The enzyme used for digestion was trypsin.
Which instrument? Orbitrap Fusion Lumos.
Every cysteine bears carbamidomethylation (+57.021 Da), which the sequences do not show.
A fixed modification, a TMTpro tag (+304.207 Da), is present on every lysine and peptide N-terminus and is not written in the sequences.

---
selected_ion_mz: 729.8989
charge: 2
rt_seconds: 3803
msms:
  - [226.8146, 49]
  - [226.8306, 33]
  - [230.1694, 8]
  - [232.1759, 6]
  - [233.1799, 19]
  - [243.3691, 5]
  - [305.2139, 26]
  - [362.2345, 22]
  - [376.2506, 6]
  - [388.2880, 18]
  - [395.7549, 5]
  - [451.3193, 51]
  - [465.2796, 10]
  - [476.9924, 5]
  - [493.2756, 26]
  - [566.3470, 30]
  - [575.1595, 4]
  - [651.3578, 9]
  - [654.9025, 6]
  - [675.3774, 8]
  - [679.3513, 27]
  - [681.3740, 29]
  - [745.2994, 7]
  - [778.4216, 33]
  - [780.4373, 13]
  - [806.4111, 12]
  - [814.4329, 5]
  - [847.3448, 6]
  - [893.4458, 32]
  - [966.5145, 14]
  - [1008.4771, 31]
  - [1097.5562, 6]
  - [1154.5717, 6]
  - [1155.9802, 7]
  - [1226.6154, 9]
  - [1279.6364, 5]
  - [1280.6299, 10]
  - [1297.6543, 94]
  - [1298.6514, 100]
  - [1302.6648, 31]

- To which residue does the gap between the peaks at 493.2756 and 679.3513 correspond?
  The distance between the peaks is 186.0757, which fits the residue mass of tryptophan (W), 186.0793.

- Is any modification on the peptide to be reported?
  Negative.

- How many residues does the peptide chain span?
  Its length is 7 residues.

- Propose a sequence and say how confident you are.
  GMWVDDK
Confidence: 0.99
Alternative assignments: -

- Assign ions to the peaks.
  305.2139: tag ion, 362.2345: b1, 451.3193: y1, 465.2796: a2, 493.2756: b2, 566.3470: y2, 651.3578: a3, 679.3513: b3, 681.3740: y3, 778.4216: b4, 780.4373: y4, 893.4458: b5, 966.5145: y5, 1008.4771: b6, 1097.5562: y6

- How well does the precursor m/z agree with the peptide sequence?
  m/z (calc) = 729.8990; error = -0.1 ppm.

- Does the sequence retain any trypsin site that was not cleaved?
  Missed sites: 0.